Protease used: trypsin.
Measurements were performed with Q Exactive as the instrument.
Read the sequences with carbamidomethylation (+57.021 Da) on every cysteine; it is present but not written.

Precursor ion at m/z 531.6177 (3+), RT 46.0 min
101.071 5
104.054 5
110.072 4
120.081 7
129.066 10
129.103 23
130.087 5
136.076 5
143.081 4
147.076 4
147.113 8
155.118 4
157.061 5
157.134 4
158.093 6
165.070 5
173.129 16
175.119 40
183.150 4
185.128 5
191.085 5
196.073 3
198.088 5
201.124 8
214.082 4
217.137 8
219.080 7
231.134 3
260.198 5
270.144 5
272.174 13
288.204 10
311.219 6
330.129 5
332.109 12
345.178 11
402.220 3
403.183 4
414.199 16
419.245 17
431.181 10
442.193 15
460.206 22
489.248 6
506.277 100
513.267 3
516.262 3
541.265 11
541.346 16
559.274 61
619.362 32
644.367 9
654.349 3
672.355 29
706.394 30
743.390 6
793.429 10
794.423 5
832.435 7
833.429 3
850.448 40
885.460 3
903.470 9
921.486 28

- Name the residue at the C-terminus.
  Arginine, symbol R.

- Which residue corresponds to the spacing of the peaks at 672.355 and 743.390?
  Spacing 71.035 -> alanine (A), residue mass 71.037.

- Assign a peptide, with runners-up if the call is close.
  KTDDVIAGSSLSMIR
Match confidence: 99%

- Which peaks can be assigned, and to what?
  - y1, 175.119
- y2, 288.204
- y3, 419.245
- y4, 506.277
- y5, 619.362
- y6, 706.394
- y7, 793.429
- y8, 850.448
- y9, 921.486
- b3, 345.178
- b4, 460.206
- b5, 559.274
- b6, 672.355
- b7, 743.390
- y1-NH3, 158.093
- y3-NH3, 402.220
- y4-NH3, 489.248
- y8-H2O, 832.435
- y8-NH3, 833.429
- y9-H2O, 903.470
- b4-H2O, 442.193
- b5-H2O, 541.265
- b6-H2O, 654.349
- a6, 644.367
- AG-CO internal, 101.071
- AG internal, 129.066
- IA-CO internal, 157.134
- SL-CO internal, 173.129
- IA internal, 185.128
- SM-CO internal, 191.085
- SL internal, 201.124
- SM internal, 219.080
- DDV internal, 330.129
- TDD internal, 332.109
- TDDV internal, 431.181
- immonium M, 104.054

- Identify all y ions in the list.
  y1, y2, y3, y4, y5, y6, y7, y8 and y9.